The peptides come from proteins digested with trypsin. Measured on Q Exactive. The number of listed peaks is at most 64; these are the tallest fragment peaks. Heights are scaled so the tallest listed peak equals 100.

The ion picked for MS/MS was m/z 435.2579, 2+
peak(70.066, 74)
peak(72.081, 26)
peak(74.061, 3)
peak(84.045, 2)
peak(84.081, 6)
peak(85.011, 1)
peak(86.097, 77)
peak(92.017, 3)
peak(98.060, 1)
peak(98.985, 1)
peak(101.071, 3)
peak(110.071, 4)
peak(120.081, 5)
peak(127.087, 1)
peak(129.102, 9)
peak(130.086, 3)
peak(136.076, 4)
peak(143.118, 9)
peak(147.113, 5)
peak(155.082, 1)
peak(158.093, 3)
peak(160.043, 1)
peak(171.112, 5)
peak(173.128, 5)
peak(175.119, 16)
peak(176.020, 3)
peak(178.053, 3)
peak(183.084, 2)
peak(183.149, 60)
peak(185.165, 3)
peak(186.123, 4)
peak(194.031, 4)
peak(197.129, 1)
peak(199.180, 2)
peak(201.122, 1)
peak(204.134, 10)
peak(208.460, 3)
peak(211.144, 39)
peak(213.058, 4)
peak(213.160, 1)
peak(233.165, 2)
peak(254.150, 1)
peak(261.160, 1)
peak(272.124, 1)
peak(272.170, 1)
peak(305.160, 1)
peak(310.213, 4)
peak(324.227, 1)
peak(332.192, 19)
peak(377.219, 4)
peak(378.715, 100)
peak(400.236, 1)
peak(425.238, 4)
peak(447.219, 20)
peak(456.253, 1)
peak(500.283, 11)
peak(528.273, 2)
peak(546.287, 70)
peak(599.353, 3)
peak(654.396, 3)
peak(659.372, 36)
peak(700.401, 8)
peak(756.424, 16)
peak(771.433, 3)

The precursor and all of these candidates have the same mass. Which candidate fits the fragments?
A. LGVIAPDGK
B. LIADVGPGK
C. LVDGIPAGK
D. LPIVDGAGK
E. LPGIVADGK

Answer: D
The matched b and y ions number 5 for A, 4 for B, 5 for C, 10 for D and 6 for E.

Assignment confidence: very strong
Ions assigned: {"y8++": 378.72, "imm L/I": 86.10, "imm P": 70.07, "y6+": 546.29, "a2+": 183.15, "b2+": 211.14, "y7+": 659.37, "imm V": 72.08, "y5+": 447.22, "y4+": 332.19, "y8+": 756.42, "y2+": 204.13, "y1-H2O+": 129.10, "imm K-NH3": 84.08, "y1+": 147.11, "internal PIVD": 425.24, "internal PIV": 310.21, "y2-H2O+": 186.12, "y1-NH3+": 130.09, "internal IV-CO": 185.17, "y6-H2O+": 528.27, "internal VDG": 272.12, "b3+": 324.23, "internal IV": 213.16}